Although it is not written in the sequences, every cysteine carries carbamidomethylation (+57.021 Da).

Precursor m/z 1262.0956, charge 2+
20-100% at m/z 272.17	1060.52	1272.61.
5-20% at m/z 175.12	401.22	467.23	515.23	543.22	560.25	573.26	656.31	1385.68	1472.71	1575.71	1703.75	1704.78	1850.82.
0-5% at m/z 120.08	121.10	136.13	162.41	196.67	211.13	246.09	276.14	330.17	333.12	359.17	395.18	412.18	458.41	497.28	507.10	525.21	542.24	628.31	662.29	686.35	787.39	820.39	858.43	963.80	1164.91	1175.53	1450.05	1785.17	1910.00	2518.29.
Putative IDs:
1) GLSNMLFQCSLPDTTATLGDEPR, probability 0.99
Modifications: only the fixed ones
Formula: C106H171N29O38S2
Calculated mass: 2522.1781 Da
Bonds covered: 12 of 22
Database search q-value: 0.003
From protein: Choline kinase alpha (CHKA, P35790)
Location: 119-141
Taxon: Homo sapiens
Order taken from the database: G1-C9, G19-D20
Peak annotations:
imm F: 120.08
y1: 175.12
int(NM): 246.09
y2: 272.17
int(FQ): 276.14
int(SNM): 333.12
int(NML): 359.17
y3: 401.22
y5: 573.26
y6: 686.35
y7: 787.39
y8: 858.43
y10: 1060.52
y11: 1175.53
y12: 1272.61
y13: 1385.68
y14: 1472.71

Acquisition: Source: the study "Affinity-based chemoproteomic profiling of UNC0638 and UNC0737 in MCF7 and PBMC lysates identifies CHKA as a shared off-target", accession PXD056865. In terms of species, the sample is from Homo sapiens. Conditions of this sample: strain: MCF7; material: whole cell lysate; extract: affinity pull-down on immobilised UNC0965 (biotinylated UNC0638). The sample was digested using trypsin. The spectra were recorded on Q Exactive. Charge deconvolution was applied to those fragments whose charge was readable.